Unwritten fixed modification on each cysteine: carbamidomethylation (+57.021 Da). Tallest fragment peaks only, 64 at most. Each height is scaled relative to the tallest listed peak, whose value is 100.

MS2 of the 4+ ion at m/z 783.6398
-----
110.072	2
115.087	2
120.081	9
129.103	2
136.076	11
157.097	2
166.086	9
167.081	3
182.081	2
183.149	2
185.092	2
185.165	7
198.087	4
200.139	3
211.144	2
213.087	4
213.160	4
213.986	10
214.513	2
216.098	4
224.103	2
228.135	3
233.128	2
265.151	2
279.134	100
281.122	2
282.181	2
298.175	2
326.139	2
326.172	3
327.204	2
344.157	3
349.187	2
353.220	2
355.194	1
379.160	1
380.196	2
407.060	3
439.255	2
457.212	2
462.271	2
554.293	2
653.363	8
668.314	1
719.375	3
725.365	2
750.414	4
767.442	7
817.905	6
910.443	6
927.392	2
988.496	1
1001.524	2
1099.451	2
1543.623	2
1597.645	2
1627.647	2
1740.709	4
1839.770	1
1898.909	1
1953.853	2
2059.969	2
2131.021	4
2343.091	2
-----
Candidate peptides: {"VPITQNPCPPLKECPPCAAPDLLGGPSVF": "very likely"}
Modifications: only the fixed ones; Error: +0.4 ppm; Explained intensity: 18%; Peptide ends: one end was not made by the enzyme; Order not fixed by the main ion series: V1-N6, P9-C14, P15-A18, P20-D21, L22-S27
Explained peaks:
-----
110.072	2 <unassigned>
115.087	2 <unassigned>
120.081	9 <immonium F>
129.103	2 <unassigned>
136.076	11 <unassigned>
157.097	2 <unassigned>
166.086	9 <y1>
167.081	3 <unassigned>
182.081	2 <unassigned>
183.149	2 <unassigned>
185.092	2 <unassigned>
185.165	7 <unassigned>
198.087	4 <unassigned>
200.139	3 <unassigned>
211.144	2 <unassigned>
213.087	4 <unassigned>
213.160	4 <unassigned>
213.986	10 <unassigned>
214.513	2 <unassigned>
216.098	4 <unassigned>
224.103	2 <unassigned>
228.135	3 <unassigned>
233.128	2 <unassigned>
265.151	2 <y2>
279.134	100 <unassigned>
281.122	2 <unassigned>
282.181	2 <unassigned>
298.175	2 <unassigned>
326.139	2 <unassigned>
326.172	3 <unassigned>
327.204	2 <unassigned>
344.157	3 <unassigned>
349.187	2 <unassigned>
353.220	2 <unassigned>
355.194	1 <unassigned>
379.160	1 <unassigned>
380.196	2 <unassigned>
407.060	3 <unassigned>
439.255	2 <unassigned>
457.212	2 <unassigned>
462.271	2 <unassigned>
554.293	2 <unassigned>
653.363	8 <b6>
668.314	1 <unassigned>
719.375	3 <unassigned>
725.365	2 <unassigned>
750.414	4 <b7>
767.442	7 <unassigned>
817.905	6 <b14^2>
910.443	6 <b8>
927.392	2 <unassigned>
988.496	1 <unassigned>
1001.524	2 <y10>
1099.451	2 <unassigned>
1543.623	2 <unassigned>
1597.645	2 <unassigned>
1627.647	2 <unassigned>
1740.709	4 <unassigned>
1839.770	1 <unassigned>
1898.909	1 <unassigned>
1953.853	2 <unassigned>
2059.969	2 <b18>
2131.021	4 <b19>
2343.091	2 <b21>
-----

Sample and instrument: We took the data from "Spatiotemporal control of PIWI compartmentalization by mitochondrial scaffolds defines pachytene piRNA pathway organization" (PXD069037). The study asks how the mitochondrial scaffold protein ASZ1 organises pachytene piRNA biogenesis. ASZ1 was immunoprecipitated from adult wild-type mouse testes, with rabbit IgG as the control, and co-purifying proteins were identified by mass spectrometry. Testis lysates immunoprecipitated with anti-ASZ1 or rabbit IgG on Protein A agarose; SDS elution, SP3 trypsin digestion; C18 PepMap 35-min gradient; Q Exactive HF-X, top-10 HCD DDA. Conditions of this sample: organism: Mus musculus; material: testis; genotype: wild type; time: adult; extract: immunoprecipitate. The protease here was trypsin. Note that fragments of known charge are reported as if singly charged.